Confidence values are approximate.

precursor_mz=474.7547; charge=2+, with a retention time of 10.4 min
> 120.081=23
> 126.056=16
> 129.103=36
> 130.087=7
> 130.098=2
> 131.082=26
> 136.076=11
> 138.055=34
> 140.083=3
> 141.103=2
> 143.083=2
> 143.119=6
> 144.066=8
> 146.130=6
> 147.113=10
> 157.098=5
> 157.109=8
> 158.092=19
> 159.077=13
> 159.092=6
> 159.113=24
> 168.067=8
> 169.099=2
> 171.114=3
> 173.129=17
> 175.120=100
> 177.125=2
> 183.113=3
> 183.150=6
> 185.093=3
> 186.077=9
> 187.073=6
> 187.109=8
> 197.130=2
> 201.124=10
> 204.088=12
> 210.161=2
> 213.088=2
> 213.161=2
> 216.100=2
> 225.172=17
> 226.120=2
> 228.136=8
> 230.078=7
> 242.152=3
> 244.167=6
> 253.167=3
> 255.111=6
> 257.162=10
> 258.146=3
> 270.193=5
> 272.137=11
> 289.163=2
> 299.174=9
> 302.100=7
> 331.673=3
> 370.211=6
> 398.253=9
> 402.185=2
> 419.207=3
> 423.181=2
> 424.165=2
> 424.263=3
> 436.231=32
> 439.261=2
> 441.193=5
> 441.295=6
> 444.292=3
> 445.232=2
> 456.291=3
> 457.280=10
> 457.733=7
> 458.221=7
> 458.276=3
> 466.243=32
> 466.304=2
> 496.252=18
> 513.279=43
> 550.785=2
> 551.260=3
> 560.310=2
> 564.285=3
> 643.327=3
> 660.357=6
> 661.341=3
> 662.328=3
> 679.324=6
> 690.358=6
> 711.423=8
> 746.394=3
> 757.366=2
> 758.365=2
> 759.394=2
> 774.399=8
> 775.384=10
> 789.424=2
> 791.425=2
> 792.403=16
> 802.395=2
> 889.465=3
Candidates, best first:
#1 RLQDFNR (very high)
PTMs: none | Monoisotopic mass: 947.4937 Da | Error: +1.2 ppm | Matched intensity: 41% | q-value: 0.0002 | Species: Homo sapiens | Neutral mass: 947.495 Da | Order not shown by the fragments: none
What each peak is:
  120.081 Imm-F
  157.109 y1-H2O
  158.092 y1-NH3
  175.120 y1
  242.152 internal LQ
  253.167 b2-NH3
  270.193 b2
  272.137 y2-NH3
  289.163 y2
  398.253 b3
  419.207 y3-NH3
  436.231 y3
  466.243 p-NH3^2+
  496.252 b4-NH3
  513.279 b4
  551.260 y4
  643.327 b5-NH3
  679.324 y5
  746.394 a6
  757.366 b6-NH3
  774.399 b6
  775.384 y6-NH3
  792.403 y6

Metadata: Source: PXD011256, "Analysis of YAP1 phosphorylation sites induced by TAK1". The sample derives from Homo sapiens. The sample: strain: HEK293T; material: cells; genotype: Flag-YAP with HA-TAK1 overexpression; extract: anti-Flag immunoprecipitate (YAP). Protein cleavage by trypsin. Spectra were recorded on LTQ Orbitrap Elite using HCD fragmentation.